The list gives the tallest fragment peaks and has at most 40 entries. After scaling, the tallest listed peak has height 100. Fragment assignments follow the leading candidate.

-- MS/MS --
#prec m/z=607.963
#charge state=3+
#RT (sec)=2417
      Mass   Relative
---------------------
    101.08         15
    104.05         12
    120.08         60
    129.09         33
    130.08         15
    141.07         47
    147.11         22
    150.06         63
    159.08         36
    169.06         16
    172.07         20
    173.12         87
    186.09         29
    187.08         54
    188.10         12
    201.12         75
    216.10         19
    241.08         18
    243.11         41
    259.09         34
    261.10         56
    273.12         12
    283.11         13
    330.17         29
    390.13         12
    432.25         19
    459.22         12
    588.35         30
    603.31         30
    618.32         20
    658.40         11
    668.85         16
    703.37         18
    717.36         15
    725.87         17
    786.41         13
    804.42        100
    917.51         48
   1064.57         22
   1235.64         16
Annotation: immonium F = 120.08 | y1+ = 147.11 | a2+ = 159.08 | a3+ = 216.10 | internal NTG = 273.12 | internal ITD = 330.17 | y4+ = 432.25 | y5+ = 588.35 | y11++ = 618.32 | y12++ = 668.85 | y6+ = 703.37 | y13-NH3++ = 717.36 | y13++ = 725.87 | y7-H2O+ = 786.41 | y7+ = 804.42 | y8+ = 917.51 | y9+ = 1064.57 | y11+ = 1235.64
Assignment: ADGQNTGNFITDRPSTK - good; else ADGQNTGNFLTDRPSTK - speculative
Molecular formula: C75H120N24O29 | Theoretical neutral mass: 1820.8653 Da | Matched intensity: 42% | Measured neutral mass: 1820.867 Da

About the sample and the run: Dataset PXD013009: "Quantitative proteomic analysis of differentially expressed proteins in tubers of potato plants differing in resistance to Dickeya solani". The material is from Solanum tuberosum. The study compares tuber proteomes of potato cultivars and diploid Solanum hybrid clones that are highly resistant or susceptible to the soft-rot bacterium Dickeya solani. Tubers were wounded and inoculated with bacteria, mock-inoculated with water, or left intact, and sampled 8 hours later for label-free proteomics. Sample details: material: tuber tissue. Digested with trypsin. Measurements were performed with Q Exactive as the instrument.